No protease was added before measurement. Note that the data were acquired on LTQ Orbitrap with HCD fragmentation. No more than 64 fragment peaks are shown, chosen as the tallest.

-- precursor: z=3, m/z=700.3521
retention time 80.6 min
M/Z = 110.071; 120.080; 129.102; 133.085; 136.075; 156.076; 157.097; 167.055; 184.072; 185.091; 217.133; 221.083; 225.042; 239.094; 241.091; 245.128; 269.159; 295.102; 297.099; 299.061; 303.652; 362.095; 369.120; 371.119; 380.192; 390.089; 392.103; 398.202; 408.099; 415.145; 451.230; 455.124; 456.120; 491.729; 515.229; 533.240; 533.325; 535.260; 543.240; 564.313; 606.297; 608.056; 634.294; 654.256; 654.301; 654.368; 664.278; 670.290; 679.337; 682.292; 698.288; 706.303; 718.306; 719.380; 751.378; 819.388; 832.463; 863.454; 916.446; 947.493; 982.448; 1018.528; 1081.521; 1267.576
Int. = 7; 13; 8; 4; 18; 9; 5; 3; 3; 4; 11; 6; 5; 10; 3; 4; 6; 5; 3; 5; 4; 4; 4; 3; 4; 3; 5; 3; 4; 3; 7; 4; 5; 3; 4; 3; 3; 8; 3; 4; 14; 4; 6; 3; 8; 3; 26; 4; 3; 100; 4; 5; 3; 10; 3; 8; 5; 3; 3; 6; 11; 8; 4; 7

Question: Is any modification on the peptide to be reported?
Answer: No modifications to list.

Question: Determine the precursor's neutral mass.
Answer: 2098.034 Da, obtained as 3 × (m/z − 1.00728).

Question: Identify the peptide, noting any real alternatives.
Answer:
#1 SPDDKYIYVADILAHEIH 99%

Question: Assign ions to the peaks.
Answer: 110.07: imm H; 136.08: imm Y; 156.08: y1+; 157.10: a2+; 185.09: b2+; 269.16: y2+; 303.65: y5++; 380.19: y3-H2O+; 398.20: y3+; 415.15: b4+; 451.23: LAHE internal; 491.73: b8++; 535.26: y4+; 543.24: b5+; 606.30: y5+; 634.29: b11++; 706.30: b6+; 719.38: y6+; 819.39: b7+; 832.46: y7+; 947.49: y8+; 982.45: b8+; 1018.53: y9+; 1081.52: b9+; 1267.58: b11+

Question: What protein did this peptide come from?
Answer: Serum paraoxonase/arylesterase 2 (PON2, Q15165), residues 228 to 245.

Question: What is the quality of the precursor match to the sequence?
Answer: The error is -1.3 ppm relative to the theoretical m/z of 700.3530.